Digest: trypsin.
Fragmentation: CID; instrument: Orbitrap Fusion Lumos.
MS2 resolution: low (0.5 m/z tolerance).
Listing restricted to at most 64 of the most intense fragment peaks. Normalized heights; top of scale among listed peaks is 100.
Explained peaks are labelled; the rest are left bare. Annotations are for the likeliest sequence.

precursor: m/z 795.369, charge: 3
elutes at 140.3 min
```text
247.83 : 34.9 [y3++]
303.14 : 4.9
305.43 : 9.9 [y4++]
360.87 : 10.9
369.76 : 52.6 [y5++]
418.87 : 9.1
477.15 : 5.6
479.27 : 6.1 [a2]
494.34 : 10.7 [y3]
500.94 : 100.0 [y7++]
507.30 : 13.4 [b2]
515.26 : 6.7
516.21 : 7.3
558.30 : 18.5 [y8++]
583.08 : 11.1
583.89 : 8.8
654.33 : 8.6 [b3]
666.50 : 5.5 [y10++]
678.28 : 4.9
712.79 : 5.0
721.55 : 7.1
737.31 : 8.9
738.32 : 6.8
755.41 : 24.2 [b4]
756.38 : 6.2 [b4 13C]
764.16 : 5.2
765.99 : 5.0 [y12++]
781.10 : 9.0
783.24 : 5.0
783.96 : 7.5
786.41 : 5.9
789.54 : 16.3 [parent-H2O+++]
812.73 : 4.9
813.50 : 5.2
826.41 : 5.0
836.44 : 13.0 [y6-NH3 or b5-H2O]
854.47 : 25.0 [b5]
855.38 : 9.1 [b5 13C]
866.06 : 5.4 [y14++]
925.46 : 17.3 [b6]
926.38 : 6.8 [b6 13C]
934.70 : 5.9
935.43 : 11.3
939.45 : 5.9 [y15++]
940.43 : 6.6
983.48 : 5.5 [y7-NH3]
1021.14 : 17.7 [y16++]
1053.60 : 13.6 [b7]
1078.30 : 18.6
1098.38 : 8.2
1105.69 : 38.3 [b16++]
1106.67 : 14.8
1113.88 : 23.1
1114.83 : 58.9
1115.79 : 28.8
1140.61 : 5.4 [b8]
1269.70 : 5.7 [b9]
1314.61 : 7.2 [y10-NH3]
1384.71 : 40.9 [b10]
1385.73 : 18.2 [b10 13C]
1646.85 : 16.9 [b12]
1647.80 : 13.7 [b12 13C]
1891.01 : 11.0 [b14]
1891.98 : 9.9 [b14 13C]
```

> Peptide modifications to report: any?
Yes, it is modified: a TMT 6/10/11-plex tag on the N-terminus.

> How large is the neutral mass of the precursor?
By the relation M = (m/z − 1.00728) × 3, M is 2383.085 Da.

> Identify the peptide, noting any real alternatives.
(+229.16)-NYFTVAQSEDFDEDYRR (prob. 99%)